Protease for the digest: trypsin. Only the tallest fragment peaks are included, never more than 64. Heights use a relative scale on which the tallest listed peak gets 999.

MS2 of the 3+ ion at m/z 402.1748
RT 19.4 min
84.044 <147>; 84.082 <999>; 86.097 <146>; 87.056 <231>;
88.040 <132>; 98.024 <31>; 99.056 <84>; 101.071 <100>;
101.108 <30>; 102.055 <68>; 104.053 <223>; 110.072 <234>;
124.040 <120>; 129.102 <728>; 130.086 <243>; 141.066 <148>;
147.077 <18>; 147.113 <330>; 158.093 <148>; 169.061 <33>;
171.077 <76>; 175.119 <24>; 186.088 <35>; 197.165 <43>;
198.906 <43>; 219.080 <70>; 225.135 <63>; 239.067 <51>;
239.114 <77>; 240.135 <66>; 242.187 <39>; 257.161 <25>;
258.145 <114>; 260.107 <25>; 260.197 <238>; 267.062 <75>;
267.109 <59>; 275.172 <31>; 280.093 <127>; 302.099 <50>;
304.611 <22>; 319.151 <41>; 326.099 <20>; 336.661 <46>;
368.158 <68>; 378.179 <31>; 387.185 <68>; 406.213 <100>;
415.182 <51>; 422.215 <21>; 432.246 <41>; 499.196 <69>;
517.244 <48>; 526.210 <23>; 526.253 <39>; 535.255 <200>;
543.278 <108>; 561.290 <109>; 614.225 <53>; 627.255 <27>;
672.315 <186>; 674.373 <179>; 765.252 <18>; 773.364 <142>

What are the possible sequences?
NADMTHEMQK
Match confidence: 0.99

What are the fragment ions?
84.044 (Imm-E-H2O); 84.082 (Imm-K-NH3); 87.056 (a1); 88.040 (Imm-D); 101.071 (Imm-Q); 101.108 (Imm-K); 102.055 (Imm-E); 104.053 (Imm-M); 110.072 (Imm-H); 129.102 (y1-H2O); 130.086 (y1-NH3); 147.113 (y1); 158.093 (a2); 169.061 (b2-NH3); 186.088 (b2); 257.161 (y2-H2O); 258.145 (y2-NH3); 275.172 (y2); 336.661 (y5^2); 368.158 (int. THE); 378.179 (y6-H2O^2); 387.185 (y6^2); 406.213 (y3); 499.196 (int. MTHE); 517.244 (y4-H2O); 526.210 (int. HEMQ); 535.255 (y4); 672.315 (y5); 773.364 (y6)
Likely also present: KLEGDLK/2 at m/z 401.74, with 242.187 (b2); 260.197 (y2); 432.246 (y4); 543.278 (b5); 561.290 (y5); 674.373 (y6)